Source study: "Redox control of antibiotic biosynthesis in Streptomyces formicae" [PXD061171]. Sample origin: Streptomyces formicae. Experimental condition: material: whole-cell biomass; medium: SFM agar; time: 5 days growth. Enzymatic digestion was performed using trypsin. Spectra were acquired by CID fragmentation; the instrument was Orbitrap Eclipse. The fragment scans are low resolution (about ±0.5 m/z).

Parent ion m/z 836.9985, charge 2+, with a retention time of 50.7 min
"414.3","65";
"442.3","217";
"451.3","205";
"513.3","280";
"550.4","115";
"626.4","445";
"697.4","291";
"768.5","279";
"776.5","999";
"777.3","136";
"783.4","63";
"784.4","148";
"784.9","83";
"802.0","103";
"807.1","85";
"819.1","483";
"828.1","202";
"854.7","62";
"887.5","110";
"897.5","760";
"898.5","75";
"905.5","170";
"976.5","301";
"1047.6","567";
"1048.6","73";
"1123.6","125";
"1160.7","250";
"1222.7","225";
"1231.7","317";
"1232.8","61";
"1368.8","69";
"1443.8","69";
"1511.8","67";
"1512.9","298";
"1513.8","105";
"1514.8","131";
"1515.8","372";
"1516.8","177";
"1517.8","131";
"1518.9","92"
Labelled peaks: 451.3 = y(1), 550.4 = y(2), 776.5 = y(4), 905.5 = y(5), 976.5 = y(6), 1047.6 = y(7), 1160.7 = y(8), 1231.7 = y(9), 442.3 = b(1), 513.3 = b(2), 626.4 = b(3), 697.4 = b(4), 768.5 = b(5), 897.5 = b(6), 1123.6 = b(8), 1222.7 = b(9), 887.5 = y(5)-H2O, 414.3 = a(1), 828.1 = precursor-H2O++, 898.5 = b(6) isotope, 1048.6 = y(7) isotope, 1232.8 = y(9) isotope
Candidate: [TMTpro]-HAIAAEPEVK[TMTpro]
Estimated confidence: high
Next best: -
Chemical formula: C63[13C]14H127N15[15N]4O21
Calculated monoisotopic mass: 1671.9805 Da
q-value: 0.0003
Protein: Cytochrome bc1 complex Rieske iron-sulfur subunit (KY5_2134c, A0A291Q6B9)
Precursor neutral mass: 1671.982 Da